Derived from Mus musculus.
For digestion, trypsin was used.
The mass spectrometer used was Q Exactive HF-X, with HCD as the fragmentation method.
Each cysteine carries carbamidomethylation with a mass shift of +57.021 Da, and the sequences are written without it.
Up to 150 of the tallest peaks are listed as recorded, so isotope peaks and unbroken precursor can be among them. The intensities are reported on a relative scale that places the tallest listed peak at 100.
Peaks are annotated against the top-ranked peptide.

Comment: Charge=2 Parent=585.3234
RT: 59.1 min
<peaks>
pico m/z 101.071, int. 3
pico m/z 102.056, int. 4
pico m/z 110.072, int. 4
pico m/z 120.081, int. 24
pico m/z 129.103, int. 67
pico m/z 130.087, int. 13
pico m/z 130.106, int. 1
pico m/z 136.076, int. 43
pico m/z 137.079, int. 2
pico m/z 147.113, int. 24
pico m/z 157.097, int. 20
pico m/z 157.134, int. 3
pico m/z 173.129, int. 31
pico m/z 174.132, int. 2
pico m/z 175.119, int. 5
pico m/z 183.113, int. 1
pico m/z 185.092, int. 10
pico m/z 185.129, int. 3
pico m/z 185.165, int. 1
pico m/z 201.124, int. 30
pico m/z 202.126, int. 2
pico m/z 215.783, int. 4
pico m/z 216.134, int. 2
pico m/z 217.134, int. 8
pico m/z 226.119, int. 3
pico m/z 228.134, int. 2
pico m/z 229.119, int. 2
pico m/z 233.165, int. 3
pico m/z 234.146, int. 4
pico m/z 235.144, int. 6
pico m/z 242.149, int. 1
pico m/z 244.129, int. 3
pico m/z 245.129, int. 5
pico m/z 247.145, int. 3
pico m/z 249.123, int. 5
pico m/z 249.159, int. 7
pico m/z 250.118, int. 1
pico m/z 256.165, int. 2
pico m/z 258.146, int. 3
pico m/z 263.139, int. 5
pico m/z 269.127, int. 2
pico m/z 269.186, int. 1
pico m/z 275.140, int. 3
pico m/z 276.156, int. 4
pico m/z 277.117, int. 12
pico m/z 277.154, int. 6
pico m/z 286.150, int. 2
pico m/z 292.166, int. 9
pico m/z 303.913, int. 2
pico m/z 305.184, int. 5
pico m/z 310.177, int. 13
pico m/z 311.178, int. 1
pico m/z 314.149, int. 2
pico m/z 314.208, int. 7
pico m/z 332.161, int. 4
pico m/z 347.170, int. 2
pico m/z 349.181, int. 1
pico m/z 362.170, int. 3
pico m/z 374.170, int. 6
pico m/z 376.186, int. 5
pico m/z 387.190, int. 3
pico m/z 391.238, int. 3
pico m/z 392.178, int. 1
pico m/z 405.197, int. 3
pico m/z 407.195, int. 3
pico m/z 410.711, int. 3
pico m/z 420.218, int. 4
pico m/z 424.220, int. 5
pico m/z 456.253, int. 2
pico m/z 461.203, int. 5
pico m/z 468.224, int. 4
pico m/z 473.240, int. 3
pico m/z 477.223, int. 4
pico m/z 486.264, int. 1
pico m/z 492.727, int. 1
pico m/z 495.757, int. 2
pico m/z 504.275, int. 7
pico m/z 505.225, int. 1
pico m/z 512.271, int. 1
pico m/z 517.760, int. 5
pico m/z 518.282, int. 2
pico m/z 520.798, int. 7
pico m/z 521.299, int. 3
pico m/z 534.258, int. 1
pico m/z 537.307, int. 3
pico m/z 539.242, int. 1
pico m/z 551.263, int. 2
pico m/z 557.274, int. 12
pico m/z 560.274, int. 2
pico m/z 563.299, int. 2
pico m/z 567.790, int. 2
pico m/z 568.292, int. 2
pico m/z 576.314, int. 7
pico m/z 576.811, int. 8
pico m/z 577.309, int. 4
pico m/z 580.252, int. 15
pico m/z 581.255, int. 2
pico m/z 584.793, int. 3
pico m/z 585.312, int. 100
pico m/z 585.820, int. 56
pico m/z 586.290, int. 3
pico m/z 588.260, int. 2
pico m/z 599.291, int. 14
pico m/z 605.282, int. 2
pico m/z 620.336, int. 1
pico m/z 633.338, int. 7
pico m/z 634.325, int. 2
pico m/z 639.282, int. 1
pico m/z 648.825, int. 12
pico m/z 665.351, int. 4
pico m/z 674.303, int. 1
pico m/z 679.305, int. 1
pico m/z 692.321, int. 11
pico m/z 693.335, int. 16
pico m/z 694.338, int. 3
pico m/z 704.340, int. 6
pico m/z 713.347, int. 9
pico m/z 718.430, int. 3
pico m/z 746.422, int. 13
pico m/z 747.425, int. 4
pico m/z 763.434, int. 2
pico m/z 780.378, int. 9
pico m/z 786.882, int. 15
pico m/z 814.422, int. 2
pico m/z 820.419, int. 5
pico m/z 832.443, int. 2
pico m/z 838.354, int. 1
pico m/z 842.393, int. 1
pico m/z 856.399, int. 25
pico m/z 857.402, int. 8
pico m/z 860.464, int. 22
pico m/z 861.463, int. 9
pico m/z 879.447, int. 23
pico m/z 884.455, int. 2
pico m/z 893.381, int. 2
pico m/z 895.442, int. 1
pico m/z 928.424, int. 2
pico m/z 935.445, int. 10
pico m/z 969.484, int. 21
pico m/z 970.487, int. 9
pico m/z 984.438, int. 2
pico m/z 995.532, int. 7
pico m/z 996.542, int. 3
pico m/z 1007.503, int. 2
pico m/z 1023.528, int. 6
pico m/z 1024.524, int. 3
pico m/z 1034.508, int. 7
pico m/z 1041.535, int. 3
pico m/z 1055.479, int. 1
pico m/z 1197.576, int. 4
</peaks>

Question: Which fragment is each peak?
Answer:
| m/z | ion |
|---|---|
| 102.056 | a1 |
| 120.081 | imm F |
| 129.103 | y1-H2O |
| 130.087 | y1-NH3 |
| 130.106 | y1-H2O+i |
| 136.076 | imm Y |
| 137.079 | imm Y+i |
| 147.113 | y1 |
| 269.127 | b2-NH3 |
| 286.150 | b2 |
| 292.166 | y2-H2O |
| 310.177 | y2 |
| 311.178 | y2+i |
| 314.208 | int. TVL |
| 407.195 | y3-NH3 |
| 424.220 | y3 |
| 512.271 | b8²⁺ |
| 520.798 | y8²⁺ |
| 521.299 | y8²⁺+i |
| 537.307 | y4 |
| 576.314 | precursor-H2O²⁺ |
| 576.811 | precursor-NH3²⁺ |
| 577.309 | precursor-NH3²⁺+i |
| 633.338 | b5 |
| 718.430 | a6 |
| 746.422 | b6 |
| 747.425 | b6+i |
| 860.464 | b7 |
| 861.463 | b7+i |
| 995.532 | a8 |
| 996.542 | a8+i |
| 1023.528 | b8 |
| 1024.524 | b8+i |

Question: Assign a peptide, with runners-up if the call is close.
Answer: ERFTVLNYK
How sure: probable, 90%
Also possible: none
Looks chimeric with: SPFEVYVDKSQGDASK/3 at m/z 586.28, with b2 185.092, y2 234.146, y3 305.184, b3 332.161, b4 461.203, b5 560.274, y7 692.321, y8 820.419, y9 935.445, y10 1034.508, y11 1197.576